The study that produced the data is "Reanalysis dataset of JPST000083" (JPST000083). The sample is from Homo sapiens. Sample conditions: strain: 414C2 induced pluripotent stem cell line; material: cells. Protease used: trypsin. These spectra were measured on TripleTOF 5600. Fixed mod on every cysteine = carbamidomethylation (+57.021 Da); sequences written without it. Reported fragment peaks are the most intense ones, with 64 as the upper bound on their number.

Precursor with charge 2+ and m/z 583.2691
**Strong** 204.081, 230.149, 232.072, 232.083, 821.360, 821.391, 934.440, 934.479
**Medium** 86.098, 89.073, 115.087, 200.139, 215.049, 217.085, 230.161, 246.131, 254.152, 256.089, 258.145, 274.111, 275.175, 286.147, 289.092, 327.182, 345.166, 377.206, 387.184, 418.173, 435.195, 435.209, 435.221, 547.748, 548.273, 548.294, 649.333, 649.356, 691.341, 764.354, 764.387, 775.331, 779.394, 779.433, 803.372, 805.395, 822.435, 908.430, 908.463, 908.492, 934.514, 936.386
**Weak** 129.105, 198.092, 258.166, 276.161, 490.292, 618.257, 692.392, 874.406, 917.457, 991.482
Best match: ACIGDTLCQK (confident)
Matched intensity: 44%; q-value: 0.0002; Source protein: Ubiquitin-like modifier-activating enzyme 6 (UBA6, A0AVT1); Species: Homo sapiens
Annotated peaks:
y7+	821.391
y8+	934.479
b2+	232.072
a2+	204.081
y3+	435.195
y5+	649.333
y2-NH3+	258.145
imm(L/I)	86.098
y6+	764.354
y3-NH3+	418.173
y4+	548.294
b3+	345.166
internal DT	217.085
y2+	275.175
y9++	547.748
y7-H2O+	803.372
y8-NH3+	917.457
b6+	618.257